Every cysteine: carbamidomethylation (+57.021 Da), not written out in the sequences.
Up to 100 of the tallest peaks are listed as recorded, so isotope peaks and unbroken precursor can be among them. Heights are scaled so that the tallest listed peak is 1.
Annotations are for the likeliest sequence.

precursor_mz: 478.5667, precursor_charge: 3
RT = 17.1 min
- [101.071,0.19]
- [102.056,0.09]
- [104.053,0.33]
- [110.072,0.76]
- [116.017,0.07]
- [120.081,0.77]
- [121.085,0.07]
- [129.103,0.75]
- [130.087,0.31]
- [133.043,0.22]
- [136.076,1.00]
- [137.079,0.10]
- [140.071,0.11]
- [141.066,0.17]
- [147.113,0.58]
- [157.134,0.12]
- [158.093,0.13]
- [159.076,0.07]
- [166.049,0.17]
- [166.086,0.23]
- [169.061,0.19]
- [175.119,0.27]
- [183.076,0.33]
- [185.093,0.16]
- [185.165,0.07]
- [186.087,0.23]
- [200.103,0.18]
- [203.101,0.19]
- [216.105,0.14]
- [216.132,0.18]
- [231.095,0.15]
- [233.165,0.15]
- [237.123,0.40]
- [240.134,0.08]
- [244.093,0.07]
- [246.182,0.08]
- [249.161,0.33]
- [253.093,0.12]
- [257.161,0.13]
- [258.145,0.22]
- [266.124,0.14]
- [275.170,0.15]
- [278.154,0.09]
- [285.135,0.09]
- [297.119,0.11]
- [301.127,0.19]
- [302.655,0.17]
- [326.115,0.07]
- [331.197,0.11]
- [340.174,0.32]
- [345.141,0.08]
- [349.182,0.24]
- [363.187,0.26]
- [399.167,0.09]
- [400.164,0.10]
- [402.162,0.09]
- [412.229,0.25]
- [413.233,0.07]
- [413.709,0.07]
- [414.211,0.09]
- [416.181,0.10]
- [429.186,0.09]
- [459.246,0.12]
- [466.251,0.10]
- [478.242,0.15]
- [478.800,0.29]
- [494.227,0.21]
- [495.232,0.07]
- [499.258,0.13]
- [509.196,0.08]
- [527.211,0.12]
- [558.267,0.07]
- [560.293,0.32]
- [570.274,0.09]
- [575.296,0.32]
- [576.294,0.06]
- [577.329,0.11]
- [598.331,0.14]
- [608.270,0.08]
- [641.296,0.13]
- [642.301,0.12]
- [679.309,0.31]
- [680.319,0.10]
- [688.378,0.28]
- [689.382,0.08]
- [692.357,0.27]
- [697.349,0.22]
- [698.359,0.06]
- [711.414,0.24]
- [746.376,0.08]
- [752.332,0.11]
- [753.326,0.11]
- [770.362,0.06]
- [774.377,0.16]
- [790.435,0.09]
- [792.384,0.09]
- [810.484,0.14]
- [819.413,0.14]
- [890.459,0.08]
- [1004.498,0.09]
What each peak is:
147.113: y1+
275.170: y2+
412.229: y3+
575.296: y4+
688.378: y5+
819.413: y6+
890.459: y7+
1004.498: y8+
200.103: b2+
129.103: y1-H2O+
130.087: y1-NH3+
257.161: y2-H2O+
258.145: y2-NH3+
558.267: y4-NH3+
183.076: b2-NH3+
527.211: b5-NH3+
345.141: TEN internal
414.211: IYH internal
416.181: TENA internal
429.186: YHQ internal
101.071: imm Q
102.056: imm E
104.053: imm M
110.072: imm H
136.076: imm Y
137.079: imm Y isotope
413.233: y3+ isotope
576.294: y4+ isotope
689.382: y5+ isotope
Ranked matches:
  AQTENAMIYHQK	0.99
Chemical formula: C61H96N18O20S
Monoisotopic mass: 1432.6769 Da
Mass error: +1.0 ppm
Taxon: Echinococcus multilocularis
Residues the ladder does not order: A1-Q2, T3-E4

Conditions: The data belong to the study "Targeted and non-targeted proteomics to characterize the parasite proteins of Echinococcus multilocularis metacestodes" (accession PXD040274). Sampled organism(s): Echinococcus multilocularis. Conditions of this sample: material: metacestode vesicle tissue; method: nanoLC C18, Q Exactive, data-dependent label-free. Proteins were digested with trypsin. Fragmentation mode: HCD.